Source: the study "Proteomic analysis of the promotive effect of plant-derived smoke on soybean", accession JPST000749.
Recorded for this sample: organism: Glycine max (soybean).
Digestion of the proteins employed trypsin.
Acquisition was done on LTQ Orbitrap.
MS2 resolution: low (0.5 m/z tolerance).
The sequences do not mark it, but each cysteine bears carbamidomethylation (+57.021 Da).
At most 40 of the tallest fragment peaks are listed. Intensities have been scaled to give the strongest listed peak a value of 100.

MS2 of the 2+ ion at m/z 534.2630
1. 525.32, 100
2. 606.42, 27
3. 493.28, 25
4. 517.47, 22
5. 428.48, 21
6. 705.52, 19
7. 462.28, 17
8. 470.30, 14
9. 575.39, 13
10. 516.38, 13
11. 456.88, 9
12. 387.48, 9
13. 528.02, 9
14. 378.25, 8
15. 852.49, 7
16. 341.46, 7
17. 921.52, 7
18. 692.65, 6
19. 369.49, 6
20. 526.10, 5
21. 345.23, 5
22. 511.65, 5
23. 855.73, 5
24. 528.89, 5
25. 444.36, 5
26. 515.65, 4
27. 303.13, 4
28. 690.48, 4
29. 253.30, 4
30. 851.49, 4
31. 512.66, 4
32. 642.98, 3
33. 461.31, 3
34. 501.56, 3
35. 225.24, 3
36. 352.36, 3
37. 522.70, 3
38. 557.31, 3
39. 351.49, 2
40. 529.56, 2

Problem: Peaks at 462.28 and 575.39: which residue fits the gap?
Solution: Difference 113.11, in line with leucine or isoleucine (L/I) (residue mass 113.08).

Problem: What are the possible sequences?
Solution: {"GASFVIDCAK": "almost certain"}

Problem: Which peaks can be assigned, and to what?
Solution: b4-H2O (345.23), y3 (378.25), b5-H2O (444.36), b5 (462.28), y8^2+ (470.30), y4 (493.28), precursor-H2O^2+ (525.32), b6-H2O (557.31), b6 (575.39), y5 (606.42), b7 (690.48), y6 (705.52), y7 (852.49)